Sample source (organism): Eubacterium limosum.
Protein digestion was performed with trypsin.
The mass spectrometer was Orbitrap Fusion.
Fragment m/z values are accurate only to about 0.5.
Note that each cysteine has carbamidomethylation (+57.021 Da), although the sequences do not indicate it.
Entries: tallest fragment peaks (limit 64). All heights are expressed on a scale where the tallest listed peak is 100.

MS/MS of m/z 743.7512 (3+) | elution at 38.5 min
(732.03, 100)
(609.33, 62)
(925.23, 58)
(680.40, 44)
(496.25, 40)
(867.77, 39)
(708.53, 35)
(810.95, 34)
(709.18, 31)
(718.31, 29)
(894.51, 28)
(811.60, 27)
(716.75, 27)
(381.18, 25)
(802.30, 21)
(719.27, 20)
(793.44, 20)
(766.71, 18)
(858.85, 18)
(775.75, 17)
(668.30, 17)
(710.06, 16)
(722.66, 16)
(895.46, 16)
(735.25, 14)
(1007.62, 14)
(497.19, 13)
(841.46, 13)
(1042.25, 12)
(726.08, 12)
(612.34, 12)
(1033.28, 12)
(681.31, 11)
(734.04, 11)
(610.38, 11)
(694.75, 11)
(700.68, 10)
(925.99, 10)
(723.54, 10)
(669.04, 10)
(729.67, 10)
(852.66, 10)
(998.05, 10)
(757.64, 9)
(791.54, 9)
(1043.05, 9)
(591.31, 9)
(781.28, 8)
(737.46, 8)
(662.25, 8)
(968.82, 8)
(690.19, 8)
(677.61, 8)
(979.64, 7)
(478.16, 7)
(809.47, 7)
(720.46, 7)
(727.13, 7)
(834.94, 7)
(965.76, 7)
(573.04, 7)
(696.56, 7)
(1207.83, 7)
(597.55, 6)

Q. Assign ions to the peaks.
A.
381.18	y(3)
496.25	y(4)
609.33	y(5)
680.40	y(6)
793.44	y(7)
894.51	y(8)
1007.62	y(9)
696.56	b(6)
809.47	b(7)
979.64	b(9)
775.75	b(15)(2+)
810.95	b(16)(2+)
867.77	b(17)(2+)
925.23	b(18)(2+)
968.82	b(19)(2+)
1042.25	b(20)(2+)
478.16	y(4)-18
591.31	y(5)-18
791.54	b(7)-18
1033.28	b(20)-18(2+)
497.19	y(4) 13C
610.38	y(5) 13C
681.31	y(6) 13C
895.46	y(8) 13C

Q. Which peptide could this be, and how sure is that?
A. EIKPDIIGISGVLTLAIDSM[Oxidation]K
Conf.: 99%

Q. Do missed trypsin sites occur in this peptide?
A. None present.

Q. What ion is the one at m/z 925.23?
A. That's b(18)(2+) at m/z 925.23, in other words the first 18 residues (EIKPDIIGISGVLTLAID), charge 2+.

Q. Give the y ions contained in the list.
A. y3, y4, y5, y6, y7, y8 and y9.